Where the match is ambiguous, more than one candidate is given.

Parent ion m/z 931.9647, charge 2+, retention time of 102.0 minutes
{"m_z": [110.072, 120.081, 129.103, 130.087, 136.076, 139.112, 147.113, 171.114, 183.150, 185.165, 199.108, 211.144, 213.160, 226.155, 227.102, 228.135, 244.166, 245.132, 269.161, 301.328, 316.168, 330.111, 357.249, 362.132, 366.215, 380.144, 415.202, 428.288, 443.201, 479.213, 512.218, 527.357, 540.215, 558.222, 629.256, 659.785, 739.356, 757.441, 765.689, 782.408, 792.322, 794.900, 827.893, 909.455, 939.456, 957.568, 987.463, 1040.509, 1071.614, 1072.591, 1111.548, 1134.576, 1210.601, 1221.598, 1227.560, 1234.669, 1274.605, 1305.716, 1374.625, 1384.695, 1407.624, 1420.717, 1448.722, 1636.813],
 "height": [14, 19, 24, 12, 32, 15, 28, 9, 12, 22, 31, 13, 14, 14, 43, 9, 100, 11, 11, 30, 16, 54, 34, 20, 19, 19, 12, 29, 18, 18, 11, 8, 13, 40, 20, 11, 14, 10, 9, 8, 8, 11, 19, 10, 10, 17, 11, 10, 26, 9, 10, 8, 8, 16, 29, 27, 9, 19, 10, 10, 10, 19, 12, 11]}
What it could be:
- PECLDAYNSLTEAVLPK (confidence 0.99)
Mods: none; Monoisotopic mass: 1861.9132 Da; Error: +0.9 ppm; Matched intensity: 59%; Bond coverage: 13 of 16; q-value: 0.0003; Protein match: Protein NipSnap homolog 1 (Nipsnap1, O55125); Species: Mus musculus; Measured neutral mass: 1861.915 Da; Stretches of unproven order: P1-E2, S9-L10, T11-E12
Peak annotations:
- 147.113: y1
- 244.166: y2
- 357.249: y3
- 527.357: y5
- 757.441: y7
- 957.568: y9
- 1071.614: y10
- 1234.669: y11
- 1305.716: y12
- 1420.717: y13
- 1636.813: y15
- 227.102: b2
- 330.111: b3
- 443.201: b4
- 558.222: b5
- 629.256: b6
- 792.322: b7
- 1407.624: b13
- 129.103: y1-H2O
- 130.087: y1-NH3
- 226.155: y2-H2O
- 540.215: b5-H2O
- 199.108: a2
- 415.202: a4
- 171.114: internal AV
- 183.150: internal LP-CO
- 185.165: internal VL-CO
- 211.144: internal LP
- 213.160: internal VL
- 136.076: Y immonium

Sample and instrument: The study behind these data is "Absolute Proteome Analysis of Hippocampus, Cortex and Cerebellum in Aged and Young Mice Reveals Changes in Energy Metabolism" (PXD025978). organism=Mus musculus. The sample: strain: C57BL/10J; extract: SDS lysate, MED FASP LysC and trypsin digest. Proteins were subjected to digestion with trypsin. Instrument and fragmentation method: Q Exactive HF, HCD.